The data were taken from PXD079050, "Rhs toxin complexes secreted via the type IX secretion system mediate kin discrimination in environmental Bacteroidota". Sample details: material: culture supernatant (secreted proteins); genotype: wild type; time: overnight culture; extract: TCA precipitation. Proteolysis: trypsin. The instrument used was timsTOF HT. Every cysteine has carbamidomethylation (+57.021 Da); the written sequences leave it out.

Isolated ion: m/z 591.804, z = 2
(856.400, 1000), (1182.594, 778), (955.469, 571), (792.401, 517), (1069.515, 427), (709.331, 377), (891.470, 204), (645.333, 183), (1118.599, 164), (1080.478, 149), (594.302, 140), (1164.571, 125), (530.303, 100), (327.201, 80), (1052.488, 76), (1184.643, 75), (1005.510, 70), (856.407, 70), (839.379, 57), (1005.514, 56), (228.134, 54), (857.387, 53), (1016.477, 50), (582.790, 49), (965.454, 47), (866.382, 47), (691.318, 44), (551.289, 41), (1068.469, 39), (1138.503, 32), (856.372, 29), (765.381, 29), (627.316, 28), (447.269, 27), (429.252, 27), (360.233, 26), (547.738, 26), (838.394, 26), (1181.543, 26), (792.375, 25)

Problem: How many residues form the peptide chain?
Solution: 10 residues long.

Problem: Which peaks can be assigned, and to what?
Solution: 228.134 = b2, 327.201 = b3, 360.233 = y3, 429.252 = y4-H2O, 447.269 = y4, 530.303 = y5-CH4SO, 582.790 = p-H2O^2+, 594.302 = y5, 645.333 = y6-CH4SO, 691.318 = y6-H2O, 709.331 = y6, 792.401 = y7-CH4SO, 838.394 = y7-H2O, 839.379 = y7-NH3, 856.400 = y7, 891.470 = y8-CH4SO, 955.469 = y8, 1005.514 = y9-CH4SO, 1052.488 = y9-NH3, 1069.515 = y9, 1182.594 = p

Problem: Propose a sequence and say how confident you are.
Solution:
1) INVFDM[Oxidation]SGKR (99%)

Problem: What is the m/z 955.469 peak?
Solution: The annotation at m/z 955.469 is y8, which stands for the last 8 residues (VFDMSGKR), charge 1+.

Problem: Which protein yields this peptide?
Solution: T9SS C-terminal target domain-containing protein (D1631_04230, A0A3M7TG58), residues 804 to 813; it is shared, with other genes numbering 1.

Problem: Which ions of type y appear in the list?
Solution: y3, y4, y5, y6, y7, y8 and y9.